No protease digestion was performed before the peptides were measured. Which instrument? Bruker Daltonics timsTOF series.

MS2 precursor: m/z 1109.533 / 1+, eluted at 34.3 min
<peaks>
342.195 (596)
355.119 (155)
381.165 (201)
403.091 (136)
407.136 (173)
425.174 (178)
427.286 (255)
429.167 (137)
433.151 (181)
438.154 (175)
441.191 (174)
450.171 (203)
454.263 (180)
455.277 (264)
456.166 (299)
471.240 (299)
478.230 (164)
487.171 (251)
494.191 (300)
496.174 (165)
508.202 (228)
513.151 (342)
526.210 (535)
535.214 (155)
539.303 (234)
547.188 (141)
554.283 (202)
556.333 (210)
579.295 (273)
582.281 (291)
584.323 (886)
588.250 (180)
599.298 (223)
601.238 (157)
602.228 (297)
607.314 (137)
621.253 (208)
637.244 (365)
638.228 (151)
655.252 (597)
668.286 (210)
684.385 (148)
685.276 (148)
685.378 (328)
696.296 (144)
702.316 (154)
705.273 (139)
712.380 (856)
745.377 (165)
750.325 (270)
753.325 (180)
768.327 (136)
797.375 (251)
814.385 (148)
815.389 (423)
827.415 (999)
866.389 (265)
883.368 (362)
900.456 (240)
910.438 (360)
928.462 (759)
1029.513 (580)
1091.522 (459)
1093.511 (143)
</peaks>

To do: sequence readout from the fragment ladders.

Converting the precursor at m/z 1109.533 (1+) to neutral mass gives 1108.526 Da.

Starting from water plus a proton (19.018), the y series reads from the C-terminus:
y? 526.210: +507.192 = residues not identified by this step
y? 655.252: +129.042 = E
y? 768.327: +113.075 = L/I
y? 883.368: +115.041 = D
Difference between MH+ and the last y ion: 226.16 = tentatively L/I + L/I

b ions in order from the N-terminus, measured from a proton (1.007):
b? 342.195: +341.188 = residues not identified by this step
b? 455.277: +113.082 = L/I
b? 584.323: +129.046 = E
b? 712.380: +128.057 = Q
b? 827.415: +115.035 = D
b? 928.462: +101.047 = T
Whole peptide (MH+, less water) minus the last b ion: 163.06 = Y

Together the steps give [226.16]DLEQDTY, with each open stretch written as its mass. Read L as L or I.

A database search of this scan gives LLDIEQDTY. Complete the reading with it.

226.16: LL, 226.168 by calculation
The whole peptide comes to 1108.529 Da, against 1108.526 measured.

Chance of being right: 99%
Assigned peaks: 342.195 b_3, 427.286 a_4, 455.277 b_4, 471.240 internal LDIE, 508.202 y_4-H2O, 526.210 y_4, 556.333 a_5, 584.323 b_5, 637.244 y_5-H2O, 638.228 y_5-NH3, 655.252 y_5, 684.385 a_6, 712.380 b_6, 750.325 y_6-H2O, 768.327 y_6, 827.415 b_7, 883.368 y_7, 900.456 a_8, 910.438 b_8-H2O, 928.462 b_8, 1091.522 precursor-H2O